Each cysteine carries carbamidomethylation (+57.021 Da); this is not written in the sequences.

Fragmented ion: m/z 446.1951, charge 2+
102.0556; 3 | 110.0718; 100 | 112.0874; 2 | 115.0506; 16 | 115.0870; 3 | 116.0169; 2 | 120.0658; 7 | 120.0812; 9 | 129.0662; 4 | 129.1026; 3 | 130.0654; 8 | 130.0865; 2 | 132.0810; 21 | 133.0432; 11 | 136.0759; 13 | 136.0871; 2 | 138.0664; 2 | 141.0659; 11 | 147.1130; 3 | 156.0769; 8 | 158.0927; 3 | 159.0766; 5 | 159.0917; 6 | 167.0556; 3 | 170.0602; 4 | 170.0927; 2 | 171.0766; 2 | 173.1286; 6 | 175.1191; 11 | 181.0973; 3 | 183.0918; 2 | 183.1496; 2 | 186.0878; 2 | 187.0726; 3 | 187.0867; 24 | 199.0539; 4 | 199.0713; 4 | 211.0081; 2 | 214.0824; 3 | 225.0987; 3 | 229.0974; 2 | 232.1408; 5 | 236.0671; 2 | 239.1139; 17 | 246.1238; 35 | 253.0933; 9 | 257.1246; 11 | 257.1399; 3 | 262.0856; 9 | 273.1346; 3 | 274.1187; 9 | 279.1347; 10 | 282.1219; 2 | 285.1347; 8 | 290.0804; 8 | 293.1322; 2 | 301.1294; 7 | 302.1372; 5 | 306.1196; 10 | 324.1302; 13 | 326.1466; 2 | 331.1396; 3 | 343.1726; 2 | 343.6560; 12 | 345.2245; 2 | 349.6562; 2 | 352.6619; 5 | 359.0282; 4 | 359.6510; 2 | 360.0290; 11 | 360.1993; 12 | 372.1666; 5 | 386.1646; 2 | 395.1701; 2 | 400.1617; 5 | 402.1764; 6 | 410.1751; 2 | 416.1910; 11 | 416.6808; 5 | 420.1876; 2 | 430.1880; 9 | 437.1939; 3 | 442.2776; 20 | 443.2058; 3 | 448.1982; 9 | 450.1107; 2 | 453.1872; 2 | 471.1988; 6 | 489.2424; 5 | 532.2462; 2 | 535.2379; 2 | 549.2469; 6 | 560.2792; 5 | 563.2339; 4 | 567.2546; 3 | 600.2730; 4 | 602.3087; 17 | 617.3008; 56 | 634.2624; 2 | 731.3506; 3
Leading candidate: CECPLGR
Estimated probability: 0.90
Chemical formula: C34H58N12O12S2
Precursor mass error: +2.0 ppm
Share of listed intensity explained: 13%
Organism: Homo sapiens
Peptide ends: one end was not made by the enzyme
Order not shown by the fragments: none
Labelled peaks: 102.0556 = imm(E), 112.0874 = imm(R-17), 133.0432 = a1, 158.0927 = y1-17, 175.1191 = y1, 232.1408 = y2, 262.0856 = a2, 290.0804 = b2, 345.2245 = y3, 437.1939 = precursor-18(2+), 442.2776 = y4, 450.1107 = b3, 602.3087 = y5, 731.3506 = y6

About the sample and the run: Biological source: Homo sapiens. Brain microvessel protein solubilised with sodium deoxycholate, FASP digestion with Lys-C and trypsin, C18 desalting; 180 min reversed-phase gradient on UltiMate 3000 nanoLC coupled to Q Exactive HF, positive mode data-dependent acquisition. Experimental condition: material: brain microvessels; extract: tryptic peptides (FASP). The proteins underwent trypsin digestion. Instrument and fragmentation method: Q Exactive HF, HCD.